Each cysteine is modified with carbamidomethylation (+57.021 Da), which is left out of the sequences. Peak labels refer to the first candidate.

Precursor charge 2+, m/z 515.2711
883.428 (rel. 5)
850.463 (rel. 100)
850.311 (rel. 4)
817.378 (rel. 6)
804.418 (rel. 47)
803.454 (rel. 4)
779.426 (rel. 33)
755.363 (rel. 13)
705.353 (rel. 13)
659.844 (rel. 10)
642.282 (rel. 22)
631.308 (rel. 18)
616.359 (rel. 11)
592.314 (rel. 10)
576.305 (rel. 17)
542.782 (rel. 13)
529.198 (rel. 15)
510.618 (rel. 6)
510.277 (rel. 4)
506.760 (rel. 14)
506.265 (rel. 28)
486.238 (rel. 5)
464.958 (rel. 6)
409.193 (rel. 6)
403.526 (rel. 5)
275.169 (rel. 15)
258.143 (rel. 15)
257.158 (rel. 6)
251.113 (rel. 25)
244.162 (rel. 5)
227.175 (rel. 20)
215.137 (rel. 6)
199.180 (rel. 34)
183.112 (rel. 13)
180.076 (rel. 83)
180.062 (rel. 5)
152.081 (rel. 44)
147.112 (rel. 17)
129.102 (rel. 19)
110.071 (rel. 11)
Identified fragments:
110.071	imm(H)
129.102	y1-H2O
147.112	y1
152.081	a1
180.076	b1
199.180	int. LI-CO
227.175	int. LI
251.113	b2
257.158	y2-H2O
258.143	y2-NH3
275.169	y2
506.265	precursor-H2O(2+)
506.760	precursor-NH3(2+)
529.198	b4
616.359	y5
642.282	b5
755.363	b6
779.426	y6
850.463	y7
883.428	b7
Leading candidate: (ac)-HAYDLIQK [0.99]
Mods: acetylation on the N-terminus; Formula: C47H72N12O14; Error: -1.4 ppm; Taxon: Homo sapiens; Neutral mass: 1028.528 Da

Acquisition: This one is from Homo sapiens. Protein cleavage by trypsin. These are HCD spectra.